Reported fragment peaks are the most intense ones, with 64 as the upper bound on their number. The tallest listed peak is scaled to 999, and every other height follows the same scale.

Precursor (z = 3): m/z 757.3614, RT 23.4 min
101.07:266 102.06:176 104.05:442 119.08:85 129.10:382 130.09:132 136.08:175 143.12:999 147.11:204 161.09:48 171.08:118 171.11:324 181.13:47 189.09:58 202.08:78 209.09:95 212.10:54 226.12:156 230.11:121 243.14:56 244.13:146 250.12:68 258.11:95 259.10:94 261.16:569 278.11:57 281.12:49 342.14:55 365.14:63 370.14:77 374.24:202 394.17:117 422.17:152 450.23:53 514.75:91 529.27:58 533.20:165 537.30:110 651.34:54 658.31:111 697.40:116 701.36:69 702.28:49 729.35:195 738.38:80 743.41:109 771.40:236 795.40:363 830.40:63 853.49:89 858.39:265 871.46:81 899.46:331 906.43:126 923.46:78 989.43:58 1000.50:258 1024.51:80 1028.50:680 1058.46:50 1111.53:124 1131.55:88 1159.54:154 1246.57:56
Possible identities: {"AVSDRELQEMSTQGSNYINK": "99%"}
Elemental formula: C93H152N28O36S | Backbone bonds with an ion: 16 of 19 | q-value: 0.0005 | Species: Equus caballus | Observed mass: 2269.062 Da | Order not fixed by the main ion series: A1-V2, S3-R5
Fragment assignments:
* 147.11 = y1
* 261.16 = y2
* 374.24 = y3
* 537.30 = y4
* 651.34 = y5
* 738.38 = y6
* 795.40 = y7
* 923.46 = y8
* 1024.51 = y9
* 1111.53 = y10
* 171.11 = b2
* 529.27 = b5
* 658.31 = b6
* 771.40 = b7
* 899.46 = b8
* 450.23 = b8^2+
* 1028.50 = b9
* 514.75 = b9^2+
* 1159.54 = b10
* 1246.57 = b11
* 129.10 = y1-H2O
* 130.09 = y1-NH3
* 243.14 = y2-H2O
* 244.13 = y2-NH3
* 906.43 = y8-NH3
* 143.12 = a2
* 743.41 = a7
* 871.46 = a8
* 1000.50 = a9
* 1131.55 = a10
* 161.09 = ST-CO internal
* 171.08 = ST-H2O internal
* 189.09 = ST internal
* 202.08 = SN internal
* 212.10 = TQ-H2O internal
* 230.11 = TQ internal
* 250.12 = NY-CO internal
* 258.11 = QE internal
* 259.10 = GSN internal
* 278.11 = NY internal
* 365.14 = SNY internal
* 422.17 = GSNY internal
* 101.07 = Imm-Q
* 102.06 = Imm-E
* 104.05 = Imm-M
* 136.08 = Imm-Y

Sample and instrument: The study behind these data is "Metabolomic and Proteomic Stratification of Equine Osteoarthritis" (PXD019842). Organism(s): Equus caballus. Experimental condition: material: synovial fluid; extract: ProteoMiner depleted. Digestion of the proteins employed trypsin. These spectra were measured on Q Exactive.